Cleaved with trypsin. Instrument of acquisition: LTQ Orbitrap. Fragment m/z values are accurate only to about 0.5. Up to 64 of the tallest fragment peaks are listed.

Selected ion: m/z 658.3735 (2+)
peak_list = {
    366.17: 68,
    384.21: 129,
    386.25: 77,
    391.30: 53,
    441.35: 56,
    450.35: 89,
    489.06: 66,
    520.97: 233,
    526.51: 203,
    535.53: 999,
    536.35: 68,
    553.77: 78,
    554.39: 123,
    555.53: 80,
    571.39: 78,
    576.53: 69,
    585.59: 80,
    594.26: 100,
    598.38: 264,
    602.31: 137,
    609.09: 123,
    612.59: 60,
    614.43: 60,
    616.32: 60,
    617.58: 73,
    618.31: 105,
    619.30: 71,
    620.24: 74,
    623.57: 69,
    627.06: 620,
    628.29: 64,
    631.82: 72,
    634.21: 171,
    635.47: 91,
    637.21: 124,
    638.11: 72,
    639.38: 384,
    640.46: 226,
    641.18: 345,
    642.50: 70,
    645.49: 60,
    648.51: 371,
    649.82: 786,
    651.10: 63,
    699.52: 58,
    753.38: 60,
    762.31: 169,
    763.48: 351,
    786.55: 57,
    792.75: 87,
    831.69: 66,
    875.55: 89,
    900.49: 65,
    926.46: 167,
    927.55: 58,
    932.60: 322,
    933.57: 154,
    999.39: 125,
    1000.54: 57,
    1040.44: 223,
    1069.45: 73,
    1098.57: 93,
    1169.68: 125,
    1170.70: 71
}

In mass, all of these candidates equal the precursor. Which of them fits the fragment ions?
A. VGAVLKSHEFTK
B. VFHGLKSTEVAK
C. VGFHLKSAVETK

B. Count the b and y ions that match: 4 for A, 14 for B and 8 for C.

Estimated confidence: very high, 99%
Explained peaks: 366.17: b3-18 | 384.21: b3 | 441.35: b4 | 526.51: y10-18^2 or a5 | 535.53: y10^2 | 554.39: b5 | 609.09: y11^2 | 616.32: y6-18 | 634.21: y6 | 762.31: y7 | 875.55: y8 | 932.60: y9 | 933.57: y9 isotope | 999.39: b9 | 1000.54: b9 isotope | 1098.57: b10 | 1169.68: b11 | 1170.70: b11 isotope